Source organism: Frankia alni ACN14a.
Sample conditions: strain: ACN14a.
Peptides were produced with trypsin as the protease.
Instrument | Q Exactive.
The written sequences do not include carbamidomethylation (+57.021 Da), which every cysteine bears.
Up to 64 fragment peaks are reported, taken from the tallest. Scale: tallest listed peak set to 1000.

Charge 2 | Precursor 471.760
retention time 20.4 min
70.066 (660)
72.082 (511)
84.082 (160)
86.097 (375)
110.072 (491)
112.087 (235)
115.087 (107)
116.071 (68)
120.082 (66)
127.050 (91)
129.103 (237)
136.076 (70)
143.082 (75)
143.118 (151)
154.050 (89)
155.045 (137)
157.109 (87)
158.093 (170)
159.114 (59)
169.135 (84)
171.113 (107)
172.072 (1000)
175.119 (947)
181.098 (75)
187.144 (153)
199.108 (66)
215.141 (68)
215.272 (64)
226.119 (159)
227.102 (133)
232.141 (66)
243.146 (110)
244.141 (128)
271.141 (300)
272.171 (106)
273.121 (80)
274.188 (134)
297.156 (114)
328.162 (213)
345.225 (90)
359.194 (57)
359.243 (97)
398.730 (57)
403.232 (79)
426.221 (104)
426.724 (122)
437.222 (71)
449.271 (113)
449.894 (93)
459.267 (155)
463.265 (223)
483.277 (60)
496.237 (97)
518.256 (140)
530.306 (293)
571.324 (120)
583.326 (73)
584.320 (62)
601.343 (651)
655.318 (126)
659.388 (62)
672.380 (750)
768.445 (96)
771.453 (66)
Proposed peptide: GNVAAANLGR, 99%
Mods: none; Bond coverage: 8 of 9; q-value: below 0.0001; Observed mass: 941.505 Da; Stretches of unproven order: G1-N2
Peak assignments: 72.082 V immonium; 86.097 L/I immonium; 112.087 R-17 immonium; 115.087 int(AA-28); 143.082 int(AA); 143.118 int(VA-28); 155.045 b2-17; 157.109 y1-18; 158.093 y1-17; 171.113 int(VA); 172.072 b2; 175.119 y1; 232.141 y2; 243.146 a3; 271.141 b3; 328.162 int(AAAN); 345.225 y3; 459.267 y4; 530.306 y5; 584.320 y6-17; 601.343 y6; 672.380 y7; 771.453 y8